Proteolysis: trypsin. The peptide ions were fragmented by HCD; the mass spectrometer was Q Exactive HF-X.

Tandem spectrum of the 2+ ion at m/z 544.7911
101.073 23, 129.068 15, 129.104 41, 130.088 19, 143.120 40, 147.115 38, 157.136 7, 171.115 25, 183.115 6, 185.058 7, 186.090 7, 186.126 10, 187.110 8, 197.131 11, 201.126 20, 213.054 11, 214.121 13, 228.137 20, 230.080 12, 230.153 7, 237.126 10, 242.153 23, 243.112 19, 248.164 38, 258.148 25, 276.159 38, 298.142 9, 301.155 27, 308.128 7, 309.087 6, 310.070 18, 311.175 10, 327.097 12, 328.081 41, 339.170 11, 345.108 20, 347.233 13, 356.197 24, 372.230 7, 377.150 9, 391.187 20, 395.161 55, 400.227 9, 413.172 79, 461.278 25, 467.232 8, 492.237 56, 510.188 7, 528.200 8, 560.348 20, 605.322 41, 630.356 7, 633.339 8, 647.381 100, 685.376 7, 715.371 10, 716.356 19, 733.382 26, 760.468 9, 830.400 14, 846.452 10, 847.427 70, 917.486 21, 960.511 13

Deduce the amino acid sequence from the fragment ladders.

Converting the precursor at m/z 544.7911 (2+) to neutral mass gives 1087.568 Da.

y series, C-terminal residue first, counted from water plus a proton (19.018):
y1 147.115: +128.097 = K
y2 276.159: +129.044 = E
y3 391.187: +115.028 = D
y4 492.237: +101.050 = T
y5 605.322: +113.085 = L/I
y6 733.382: +128.060 = Q
y7 847.427: +114.045 = N
y8 960.511: +113.084 = L/I
How far from the last y ion to MH+? 128.06 = a gap (could be Q, or A + G, in either order)

For the b series, read from the N-terminus and start from a proton (1.007):
b(n) 129.068: +128.061 = a gap (could be Q, or A + G, in either order)
b(n) 242.153: +113.085 = L/I
b(n) 356.197: +114.044 = N

Result: [128.061 Da]LNQLTDEK, incomplete where a mass is shown. Leu and Ile weigh the same, so both are written L.

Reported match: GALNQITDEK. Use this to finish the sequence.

- GA: calculated 128.059, observed 128.061
Peptide mass: 1087.551 Da (calculated).

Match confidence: 99%
Ion assignments: 101.07: a2 | 129.07: b2 | 129.10: y1-18 | 130.09: y1-17 | 147.12: y1 | 242.15: b3 | 258.15: y2-18 | 276.16: y2 | 339.17: b4-17 | 356.20: b4 | 391.19: y3 | 467.23: b5-17 | 492.24: y4 | 605.32: y5 | 715.37: y6-18 | 716.36: y6-17 | 733.38: y6 | 830.40: y7-17 | 847.43: y7 | 960.51: y8